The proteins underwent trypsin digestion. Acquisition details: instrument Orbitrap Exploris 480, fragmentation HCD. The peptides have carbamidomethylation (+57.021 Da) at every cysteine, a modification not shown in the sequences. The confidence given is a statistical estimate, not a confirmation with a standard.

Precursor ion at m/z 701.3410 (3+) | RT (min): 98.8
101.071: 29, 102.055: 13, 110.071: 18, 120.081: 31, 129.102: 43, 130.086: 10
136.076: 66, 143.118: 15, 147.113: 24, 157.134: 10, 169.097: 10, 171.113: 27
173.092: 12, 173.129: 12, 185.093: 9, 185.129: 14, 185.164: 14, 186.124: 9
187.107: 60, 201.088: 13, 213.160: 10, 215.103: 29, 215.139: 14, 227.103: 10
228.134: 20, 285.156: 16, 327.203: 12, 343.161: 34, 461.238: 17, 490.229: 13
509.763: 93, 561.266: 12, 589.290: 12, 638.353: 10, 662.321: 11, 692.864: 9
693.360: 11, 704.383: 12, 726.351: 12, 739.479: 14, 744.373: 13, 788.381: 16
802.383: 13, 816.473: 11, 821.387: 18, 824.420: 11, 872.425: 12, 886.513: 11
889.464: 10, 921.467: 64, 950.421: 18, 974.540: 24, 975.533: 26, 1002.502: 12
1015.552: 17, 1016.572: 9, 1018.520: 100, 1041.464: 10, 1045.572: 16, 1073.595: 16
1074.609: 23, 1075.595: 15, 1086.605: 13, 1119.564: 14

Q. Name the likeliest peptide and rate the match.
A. {"DVQFATGTYTPPADYSIQK": "near certain"}

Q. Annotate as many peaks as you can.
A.
  101.071 imm. Q
  120.081 imm. F
  129.102 y1-H2O
  130.086 y1-NH3
  136.076 imm. Y
  147.113 y1
  169.097 int PA
  173.092 int AT
  187.107 a2
  215.103 b2
  228.134 int VQ
  343.161 b3
  461.238 y8++
  490.229 b4
  509.763 y9++
  561.266 b5
  638.353 y5
  662.321 b6
  824.420 y7
  921.467 y8
  1018.520 y9
  1119.564 y10